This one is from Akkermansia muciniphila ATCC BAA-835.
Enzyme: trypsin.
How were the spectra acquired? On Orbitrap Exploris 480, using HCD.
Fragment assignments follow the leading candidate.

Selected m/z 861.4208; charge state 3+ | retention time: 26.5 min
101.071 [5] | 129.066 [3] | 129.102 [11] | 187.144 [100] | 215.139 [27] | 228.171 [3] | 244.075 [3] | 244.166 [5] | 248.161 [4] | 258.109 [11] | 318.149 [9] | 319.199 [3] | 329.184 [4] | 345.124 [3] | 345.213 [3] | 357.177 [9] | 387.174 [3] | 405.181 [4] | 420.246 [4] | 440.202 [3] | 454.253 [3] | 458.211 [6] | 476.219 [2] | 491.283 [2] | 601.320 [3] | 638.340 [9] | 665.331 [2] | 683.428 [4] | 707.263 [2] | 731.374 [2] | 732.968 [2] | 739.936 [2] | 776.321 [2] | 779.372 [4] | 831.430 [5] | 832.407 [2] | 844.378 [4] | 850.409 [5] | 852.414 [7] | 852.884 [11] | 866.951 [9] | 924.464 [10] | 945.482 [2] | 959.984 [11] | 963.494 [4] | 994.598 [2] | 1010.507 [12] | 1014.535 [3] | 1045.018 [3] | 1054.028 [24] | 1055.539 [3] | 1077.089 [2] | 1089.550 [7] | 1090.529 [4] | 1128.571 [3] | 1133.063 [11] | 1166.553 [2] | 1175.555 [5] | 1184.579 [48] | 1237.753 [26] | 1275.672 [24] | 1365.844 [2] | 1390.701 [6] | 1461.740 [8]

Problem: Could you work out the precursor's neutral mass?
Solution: With 1.00728 as the proton mass, (m/z − 1.00728) × 3 = 2581.241 Da.

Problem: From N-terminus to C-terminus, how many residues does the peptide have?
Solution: Residues: 26.

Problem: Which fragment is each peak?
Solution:
- 248.161: y2
- 319.199: y3
- 420.246: y4
- 491.283: y5
- 665.331: y6
- 779.372: y7
- 850.409: y8
- 963.494: y9
- 1275.672: y12
- 638.340: y12(2+)
- 1390.701: y13
- 1461.740: y14
- 731.374: y14(2+)
- 831.430: y16(2+)
- 866.951: y17(2+)
- 924.464: y18(2+)
- 959.984: y19(2+)
- 1010.507: y20(2+)
- 1054.028: y21(2+)
- 1089.550: y22(2+)
- 1133.063: y23(2+)
- 215.139: b2
- 318.149: b3
- 405.181: b4
- 476.219: b5
- 129.102: y1-H2O
- 832.407: y8-H2O
- 945.482: y9-H2O
- 1045.018: y21-H2O(2+)
- 1175.555: y24-H2O(2+)
- 387.174: b4-H2O
- 458.211: b5-H2O
- 187.144: a2
- 258.109: int ADA

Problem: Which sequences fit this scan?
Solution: TICSASTADASIADPSKLANC(+71.04)ATATK - fairly high, 90%

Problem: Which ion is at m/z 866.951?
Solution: m/z 866.951 is due to y17(2+), that is, the last 17 residues (ASIADPSKLANCATATK), charge 2+.

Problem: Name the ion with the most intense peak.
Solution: The peak at m/z 187.144 is the ion a2, which here means the first 2 residues (TI), charge 1+, minus CO.

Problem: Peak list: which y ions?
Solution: y2, y3, y4, y5, y6, y7, y8, y9, y12, y13, y14, y16, y17, y18, y19, y20, y21, y22 and y23.

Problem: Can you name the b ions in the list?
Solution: b2, b3, b4 and b5.